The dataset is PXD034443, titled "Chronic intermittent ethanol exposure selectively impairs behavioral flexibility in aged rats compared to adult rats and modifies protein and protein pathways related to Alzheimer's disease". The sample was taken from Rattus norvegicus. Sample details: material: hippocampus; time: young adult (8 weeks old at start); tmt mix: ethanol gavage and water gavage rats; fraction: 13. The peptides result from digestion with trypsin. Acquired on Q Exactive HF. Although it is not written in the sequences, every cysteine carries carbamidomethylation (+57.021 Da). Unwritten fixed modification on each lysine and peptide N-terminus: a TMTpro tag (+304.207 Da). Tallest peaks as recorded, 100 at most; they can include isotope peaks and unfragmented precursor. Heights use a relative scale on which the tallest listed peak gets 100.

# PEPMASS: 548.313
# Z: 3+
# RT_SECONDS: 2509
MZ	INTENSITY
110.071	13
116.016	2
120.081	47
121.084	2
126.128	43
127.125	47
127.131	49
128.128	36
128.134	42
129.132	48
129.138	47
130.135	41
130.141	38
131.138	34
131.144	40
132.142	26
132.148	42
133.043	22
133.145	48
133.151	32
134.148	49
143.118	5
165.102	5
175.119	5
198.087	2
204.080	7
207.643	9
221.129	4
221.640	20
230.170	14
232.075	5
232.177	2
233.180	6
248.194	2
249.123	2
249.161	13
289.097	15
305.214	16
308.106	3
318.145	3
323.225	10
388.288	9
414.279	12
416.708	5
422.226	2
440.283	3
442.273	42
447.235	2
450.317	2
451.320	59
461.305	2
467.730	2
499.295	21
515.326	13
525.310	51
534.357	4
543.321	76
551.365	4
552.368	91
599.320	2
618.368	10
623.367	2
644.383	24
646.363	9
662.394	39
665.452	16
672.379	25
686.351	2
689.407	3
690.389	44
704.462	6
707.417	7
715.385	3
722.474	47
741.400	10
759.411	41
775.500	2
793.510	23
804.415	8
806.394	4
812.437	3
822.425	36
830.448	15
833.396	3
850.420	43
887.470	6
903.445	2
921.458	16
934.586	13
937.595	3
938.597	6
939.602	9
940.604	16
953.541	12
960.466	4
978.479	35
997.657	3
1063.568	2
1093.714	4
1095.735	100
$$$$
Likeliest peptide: HTFCAGLTK (99%)
Modifications: only the fixed ones
Monoisotopic mass: 1641.9158 Da
Bond coverage: 8 of 8
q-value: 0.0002
Source protein: Haptoglobin (Hp, P06866)
Taxon: Rattus norvegicus
Residues whose order the peaks leave open: none
Peak annotations:
- y2+, 552.37
- b2+, 543.32
- y1+, 451.32
- b2-H2O+, 525.31
- tag reporter, 134.15
- tag reporter, 127.13
- tag reporter, 129.13
- tag reporter, 133.15
- tag reporter, 127.13
- tag reporter, 129.14
- imm(F), 120.08
- y4+, 722.47
- b3+, 690.39
- b4+, 850.42
- tag reporter, 126.13
- b1+, 442.27
- tag reporter, 128.13
- tag reporter, 132.15
- tag reporter, 130.14
- tag reporter, 131.14
- a3+, 662.39
- tag reporter, 130.14
- tag reporter, 128.13
- a4+, 822.43
- b6+, 978.48
- tag reporter, 131.14
- tag reporter, 133.15
- tag reporter, 132.14
- b3-H2O+, 672.38
- y5+, 793.51
- imm(C(cam)), 133.04
- b1++, 221.64
- b5+, 921.46
- y3+, 665.45
- whole tag, 305.21
- internal-CAG, 289.10
- a2+, 515.33
- imm(H), 110.07
- a1+, 414.28
- y6+, 953.54
- internal-CA-CO, 204.08
- y4-H2O+, 704.46
- b4-H2O++, 416.71
- internal-CA, 232.08
- internal-TF-CO, 221.13
- y2-H2O+, 534.36
- b6-H2O+, 960.47
- internal-FC, 308.11
- b5-H2O+, 903.45
- y5-H2O+, 775.50
- internal-TF, 249.12
- imm(F) iso1, 121.08